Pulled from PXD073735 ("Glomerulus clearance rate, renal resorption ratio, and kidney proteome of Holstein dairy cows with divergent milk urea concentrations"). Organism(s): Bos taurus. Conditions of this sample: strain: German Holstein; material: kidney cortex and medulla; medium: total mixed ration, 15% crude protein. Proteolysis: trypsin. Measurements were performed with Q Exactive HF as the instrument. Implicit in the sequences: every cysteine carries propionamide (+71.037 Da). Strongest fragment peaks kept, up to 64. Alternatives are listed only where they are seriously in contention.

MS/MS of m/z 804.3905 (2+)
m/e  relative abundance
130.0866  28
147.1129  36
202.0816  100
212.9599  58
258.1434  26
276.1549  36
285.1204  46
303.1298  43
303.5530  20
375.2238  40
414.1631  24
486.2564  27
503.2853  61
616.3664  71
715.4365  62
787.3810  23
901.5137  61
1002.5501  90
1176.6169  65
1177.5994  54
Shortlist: {"SNTECTWVIQVEK": "very strong"}
Elemental formula: C69H110N18O24S; Monoisotopic mass: 1606.7661 Da; Source protein: Cubilin (CUBN, F1MKV7); Residues the ladder does not order: S1-N2
Peak identities: 130.0866 (y1-NH3), 147.1129 (y1), 202.0816 (b2), 258.1434 (y2-H2O), 276.1549 (y2), 285.1204 (b3-H2O), 303.1298 (b3), 375.2238 (y3), 414.1631 (b4-H2O), 486.2564 (y4-NH3), 503.2853 (y4), 616.3664 (y5), 715.4365 (y6), 901.5137 (y7), 1002.5501 (y8), 1176.6169 (y9)